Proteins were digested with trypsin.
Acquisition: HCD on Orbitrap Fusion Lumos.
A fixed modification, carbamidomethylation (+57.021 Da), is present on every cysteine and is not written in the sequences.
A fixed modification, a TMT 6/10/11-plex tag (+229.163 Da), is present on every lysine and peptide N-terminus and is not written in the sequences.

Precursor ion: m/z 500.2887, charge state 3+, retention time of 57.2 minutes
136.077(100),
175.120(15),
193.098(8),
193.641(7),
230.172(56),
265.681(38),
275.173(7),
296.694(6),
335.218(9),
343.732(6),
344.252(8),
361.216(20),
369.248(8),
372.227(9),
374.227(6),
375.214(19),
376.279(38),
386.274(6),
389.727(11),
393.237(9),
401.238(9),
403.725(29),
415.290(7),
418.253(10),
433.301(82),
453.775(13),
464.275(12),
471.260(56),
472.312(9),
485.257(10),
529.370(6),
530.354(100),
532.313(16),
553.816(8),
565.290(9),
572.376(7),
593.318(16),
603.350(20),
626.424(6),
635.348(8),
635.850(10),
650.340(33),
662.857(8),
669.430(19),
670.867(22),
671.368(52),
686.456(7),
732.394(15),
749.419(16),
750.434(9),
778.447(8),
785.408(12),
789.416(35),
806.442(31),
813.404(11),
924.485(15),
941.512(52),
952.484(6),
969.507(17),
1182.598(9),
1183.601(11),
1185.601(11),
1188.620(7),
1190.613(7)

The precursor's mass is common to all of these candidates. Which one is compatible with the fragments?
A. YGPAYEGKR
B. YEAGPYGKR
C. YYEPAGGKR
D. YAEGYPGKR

D fits best. The counts of b and y ions that match are 4 for A, 7 for B, 4 for C and 10 for D.

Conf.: very strong, 99%
Matched peaks: 136.077 [Y immonium] | 175.120 [y1] | 230.172 [cleaved tag] | 335.218 [y4-NH3++] | 343.732 [y4++] | 393.237 [b1] | 453.775 [y6++] | 464.275 [b2] | 553.816 [y8++] | 572.376 [y3-NH3] | 593.318 [b3] | 650.340 [b4] | 669.430 [y4-NH3] | 686.456 [y4] | 785.408 [a5] | 813.404 [b5]